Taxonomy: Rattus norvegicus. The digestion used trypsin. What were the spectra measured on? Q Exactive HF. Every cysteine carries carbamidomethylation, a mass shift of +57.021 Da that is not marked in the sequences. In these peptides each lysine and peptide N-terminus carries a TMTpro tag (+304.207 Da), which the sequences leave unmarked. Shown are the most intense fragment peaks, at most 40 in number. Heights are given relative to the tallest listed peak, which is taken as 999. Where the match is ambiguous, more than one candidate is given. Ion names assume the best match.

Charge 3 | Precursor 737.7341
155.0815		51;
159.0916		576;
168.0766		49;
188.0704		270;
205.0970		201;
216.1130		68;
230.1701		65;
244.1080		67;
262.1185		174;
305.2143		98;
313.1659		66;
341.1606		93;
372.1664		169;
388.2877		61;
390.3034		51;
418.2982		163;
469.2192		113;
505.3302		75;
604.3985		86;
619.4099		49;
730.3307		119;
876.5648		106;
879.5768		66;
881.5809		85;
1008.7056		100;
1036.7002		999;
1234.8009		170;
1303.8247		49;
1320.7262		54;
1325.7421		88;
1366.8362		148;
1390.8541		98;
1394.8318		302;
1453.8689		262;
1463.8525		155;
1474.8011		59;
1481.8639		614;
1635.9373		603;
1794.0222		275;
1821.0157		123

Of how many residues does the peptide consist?
A total of 14 residues.

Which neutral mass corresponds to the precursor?
Result 2210.180 Da; calc: (m/z − 1.00728) × 3.

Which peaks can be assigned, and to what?
y1 = 205.10, y2 = 262.12, y6 = 730.33, b1 = 418.30, b2 = 505.33, b3 = 604.40, b4 = 1036.70, b6 = 1234.80, b7 = 1394.83, b8 = 1481.86, b10 = 1635.94, y2-H2O = 244.11, y3-H2O = 372.17, b8-H2O = 1463.85, a1 = 390.30, a4 = 1008.71, a7 = 1366.84, a8 = 1453.87, internal PG = 155.08, internal PGW = 341.16, internal PGWQ = 469.22, internal SVK = 619.41, W immonium = 159.09, intact tag = 305.21

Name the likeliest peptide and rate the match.
ISVKPTCSPGWQGW
P(correct): 0.99
Competing matches: none found

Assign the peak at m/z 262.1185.
Peak m/z 262.1185 -> y2: the last 2 residues (GW), charge 1+.

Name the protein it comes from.
Calsyntenin-1 (Clstn1, Q6Q0N0), residues 245 to 258.

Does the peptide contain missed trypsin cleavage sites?
No missed sites.

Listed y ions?
y1, y2 and y6.